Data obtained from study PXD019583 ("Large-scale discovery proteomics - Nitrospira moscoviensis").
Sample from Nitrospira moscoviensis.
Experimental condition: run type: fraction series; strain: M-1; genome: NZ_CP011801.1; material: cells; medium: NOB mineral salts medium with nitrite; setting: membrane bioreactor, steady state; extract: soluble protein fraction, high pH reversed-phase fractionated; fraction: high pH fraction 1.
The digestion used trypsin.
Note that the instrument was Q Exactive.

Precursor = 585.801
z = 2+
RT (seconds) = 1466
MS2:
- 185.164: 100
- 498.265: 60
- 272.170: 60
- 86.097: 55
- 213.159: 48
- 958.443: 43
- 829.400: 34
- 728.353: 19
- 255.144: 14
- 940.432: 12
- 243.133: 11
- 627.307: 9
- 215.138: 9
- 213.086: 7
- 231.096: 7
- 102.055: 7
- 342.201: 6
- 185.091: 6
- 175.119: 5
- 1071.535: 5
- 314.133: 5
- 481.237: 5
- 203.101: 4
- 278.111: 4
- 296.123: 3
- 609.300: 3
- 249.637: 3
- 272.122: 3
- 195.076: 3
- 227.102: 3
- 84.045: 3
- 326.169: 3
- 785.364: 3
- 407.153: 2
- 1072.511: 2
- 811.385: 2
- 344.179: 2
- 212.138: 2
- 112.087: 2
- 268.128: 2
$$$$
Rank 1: VLETTEPEPR [0.99]
Monoisotopic mass: 1169.5928 Da | Intensity explained: 94% | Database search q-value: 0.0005 | Protein match: Penicillin-binding protein 1A (mrcA, A0A0K2GID9) | Measured neutral mass: 1169.587 Da | Order taken from the database: P7-E8
Fragment matches: immonium E-H2O (84.045) | immonium L/I (86.097) | immonium E (102.055) | immonium R-NH3 (112.087) | y1 (175.119) | TT-H2O internal (185.091) | a2 (185.164) | TT internal (203.101) | ET-H2O internal (213.086) | b2 (213.159) | LE-CO internal (215.138) | EP internal (227.102) | ET internal (231.096) | LE internal (243.133) | y2-NH3 (255.144) | y2 (272.170) | LET-H2O internal (326.169) | b3 (342.201) | LET internal (344.179) | y4-NH3 (481.237) | y4 (498.265) | y5-H2O (609.300) | y5 (627.307) | y6 (728.353) | y7-H2O (811.385) | y7 (829.400) | y8-H2O (940.432) | y8 (958.443) | y9 (1071.535)